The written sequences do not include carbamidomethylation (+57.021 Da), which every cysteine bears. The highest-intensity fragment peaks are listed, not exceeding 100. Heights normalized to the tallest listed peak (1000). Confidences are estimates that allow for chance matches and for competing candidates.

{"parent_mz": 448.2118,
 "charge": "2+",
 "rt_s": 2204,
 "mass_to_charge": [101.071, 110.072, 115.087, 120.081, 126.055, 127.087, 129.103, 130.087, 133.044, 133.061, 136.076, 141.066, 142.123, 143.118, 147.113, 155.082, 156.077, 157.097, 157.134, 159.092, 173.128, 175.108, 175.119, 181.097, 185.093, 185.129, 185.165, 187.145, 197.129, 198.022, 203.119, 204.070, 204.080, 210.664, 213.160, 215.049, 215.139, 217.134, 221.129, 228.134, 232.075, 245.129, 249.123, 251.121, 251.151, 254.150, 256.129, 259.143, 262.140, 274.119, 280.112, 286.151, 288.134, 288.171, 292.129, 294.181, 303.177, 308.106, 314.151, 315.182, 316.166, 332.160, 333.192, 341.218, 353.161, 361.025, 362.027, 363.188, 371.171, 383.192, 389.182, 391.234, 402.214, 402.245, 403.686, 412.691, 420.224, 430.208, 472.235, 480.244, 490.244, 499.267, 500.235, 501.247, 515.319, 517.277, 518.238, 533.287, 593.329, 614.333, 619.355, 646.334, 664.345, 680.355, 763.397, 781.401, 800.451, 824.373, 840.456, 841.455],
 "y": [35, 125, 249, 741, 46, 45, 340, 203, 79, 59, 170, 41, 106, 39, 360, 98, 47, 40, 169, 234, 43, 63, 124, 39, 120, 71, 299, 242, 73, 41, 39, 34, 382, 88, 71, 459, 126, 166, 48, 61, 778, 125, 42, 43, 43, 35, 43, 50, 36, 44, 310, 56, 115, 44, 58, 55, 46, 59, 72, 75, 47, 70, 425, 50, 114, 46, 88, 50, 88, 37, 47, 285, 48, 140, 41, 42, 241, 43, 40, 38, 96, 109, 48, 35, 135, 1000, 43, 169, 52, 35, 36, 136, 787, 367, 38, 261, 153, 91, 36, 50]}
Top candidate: ACFPSWK
Conf.: near certain, 99%
Chemical formula: C42H58N10O10S; Calculated monoisotopic mass: 894.4058 Da; Error: +3.6 ppm; Explained intensity: 55%; Bond coverage: 6 of 6; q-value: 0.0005; Protein: Adseverin-like (LOC116296709, A0A6P8I6H3); Precursor neutral mass: 894.409 Da; Residues whose order the peaks leave open: none
Assignments: 120.081 -> Imm-F | 129.103 -> y1-H2O | 130.087 -> y1-NH3 | 133.044 -> Imm-C(cam) | 147.113 -> y1 | 157.097 -> int PS-CO | 159.092 -> Imm-W | 185.093 -> int PS | 204.080 -> a2 | 217.134 -> int FP-CO | 232.075 -> b2 | 245.129 -> int FP | 259.143 -> y4^2 | 274.119 -> int SW | 280.112 -> int CF-CO | 308.106 -> int CF | 314.151 -> int FPS-H2O | 315.182 -> y2-H2O | 316.166 -> y2-NH3 | 332.160 -> int FPS | 333.192 -> y2 | 353.161 -> int PSW-H2O | 371.171 -> int PSW | 402.214 -> y3-H2O | 403.686 -> y6-H2O^2 | 412.691 -> y6^2 | 420.224 -> y3 | 499.267 -> y4-H2O | 517.277 -> y4 | 518.238 -> int FPSW | 646.334 -> y5-H2O | 664.345 -> y5 | 824.373 -> y6

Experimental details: Organism of origin: Actinia fragacea. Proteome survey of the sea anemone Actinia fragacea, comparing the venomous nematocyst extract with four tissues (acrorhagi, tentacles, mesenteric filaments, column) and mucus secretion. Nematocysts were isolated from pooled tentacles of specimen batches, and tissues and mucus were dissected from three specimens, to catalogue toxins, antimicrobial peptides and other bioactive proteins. Sample conditions: extract: SDT buffer protein extract, trypsin digest. Proteins were subjected to digestion with trypsin. Acquisition details: instrument Q Exactive HF, fragmentation HCD.